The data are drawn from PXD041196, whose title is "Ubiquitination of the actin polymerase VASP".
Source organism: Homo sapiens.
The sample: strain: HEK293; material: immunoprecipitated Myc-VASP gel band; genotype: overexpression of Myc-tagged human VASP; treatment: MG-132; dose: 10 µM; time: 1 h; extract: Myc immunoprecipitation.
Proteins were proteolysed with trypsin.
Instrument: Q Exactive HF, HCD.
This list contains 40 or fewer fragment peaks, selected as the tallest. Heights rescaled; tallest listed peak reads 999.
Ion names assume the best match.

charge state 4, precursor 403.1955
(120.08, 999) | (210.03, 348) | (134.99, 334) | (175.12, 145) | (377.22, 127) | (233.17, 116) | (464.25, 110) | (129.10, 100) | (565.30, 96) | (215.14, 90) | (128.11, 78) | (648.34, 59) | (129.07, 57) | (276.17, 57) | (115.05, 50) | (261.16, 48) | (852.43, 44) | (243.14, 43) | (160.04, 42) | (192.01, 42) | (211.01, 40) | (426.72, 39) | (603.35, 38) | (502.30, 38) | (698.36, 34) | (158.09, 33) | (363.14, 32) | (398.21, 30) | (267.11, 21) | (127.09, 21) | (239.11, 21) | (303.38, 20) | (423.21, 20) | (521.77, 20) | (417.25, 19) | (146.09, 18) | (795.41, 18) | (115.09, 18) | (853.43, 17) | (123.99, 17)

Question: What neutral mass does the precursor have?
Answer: The expression (m/z − 1.00728) × 4 evaluates to 1608.753 Da.

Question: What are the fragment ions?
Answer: 175.12 y1 | 276.17 y2 | 377.22 y3 | 464.25 y4 | 565.30 y5 | 261.16 b2 | 158.09 y1-17 | 648.34 y6-64 | 233.17 a2 | 215.14 int(LE-28) | 239.11 int(HE-28) | 243.14 int(LE) | 267.11 int(HE) | 120.08 F immonium

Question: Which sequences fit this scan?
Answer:
1. FLENHEKM(+15.99)TSTTR (confidence 98%)